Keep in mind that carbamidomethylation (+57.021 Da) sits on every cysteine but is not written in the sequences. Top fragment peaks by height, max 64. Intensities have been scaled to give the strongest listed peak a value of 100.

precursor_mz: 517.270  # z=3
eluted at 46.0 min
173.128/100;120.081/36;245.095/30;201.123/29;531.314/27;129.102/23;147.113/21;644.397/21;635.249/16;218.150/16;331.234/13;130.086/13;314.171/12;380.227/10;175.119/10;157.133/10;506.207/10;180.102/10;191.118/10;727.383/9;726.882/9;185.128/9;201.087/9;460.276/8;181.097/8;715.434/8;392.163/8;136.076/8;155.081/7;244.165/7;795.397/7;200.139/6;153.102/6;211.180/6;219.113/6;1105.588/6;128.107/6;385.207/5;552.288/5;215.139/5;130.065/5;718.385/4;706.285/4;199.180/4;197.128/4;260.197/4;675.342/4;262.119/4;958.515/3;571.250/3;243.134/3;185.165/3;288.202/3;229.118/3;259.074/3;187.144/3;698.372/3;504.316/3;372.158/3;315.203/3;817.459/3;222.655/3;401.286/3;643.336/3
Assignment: TVPM[Oxidation]FNEALAELAK
Match confidence: 0.99
PTMs: oxidation on M4 | Chemical formula: C69H112N16O22S | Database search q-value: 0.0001 | From protein: Small ribosomal subunit protein uS2 (rpsB, B6EK57) | Position in protein: 46-59 | Species: Aliivibrio salmonicida | Precursor neutral mass: 1548.788 Da | Order taken from the database: T1-V2, P3-M4, N6-E7
Peak annotations: 120.081 (Imm-F), 129.102 (y_1-H2O), 130.086 (y_1-NH3), 147.113 (y_1), 157.133 (int(AL-CO)), 173.128 (a_2), 185.128 (int(AL)), 197.128 (int(VP)), 200.139 (y_2-H2O), 201.087 (int(EA)), 201.123 (b_2), 215.139 (int(EL-CO)), 218.150 (y_2), 243.134 (int(EL)), 245.095 (int(PM[Oxidation])), 262.119 (int(FN)), 314.171 (int(EAL)), 331.234 (y_3), 385.207 (int(EALA)), 392.163 (int(PM[Oxidation]F)), 460.276 (y_4), 506.207 (int(PM[Oxidation]FN)), 531.314 (y_5), 635.249 (int(PM[Oxidation]FNE)), 644.397 (y_6), 675.342 (y_12++), 706.285 (int(PM[Oxidation]FNEA)), 715.434 (y_7), 958.515 (y_9), 1105.588 (y_10)

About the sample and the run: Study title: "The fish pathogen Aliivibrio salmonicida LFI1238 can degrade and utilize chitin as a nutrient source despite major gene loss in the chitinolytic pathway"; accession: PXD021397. Sample species: Aliivibrio salmonicida LFI1238. Sample conditions: strain: LFI1238; medium: minimal medium with 1% beta-chitin as sole carbon source; time: mid-exponential phase. The protease here was trypsin. Fragment spectra were generated by HCD and measured on Q Exactive.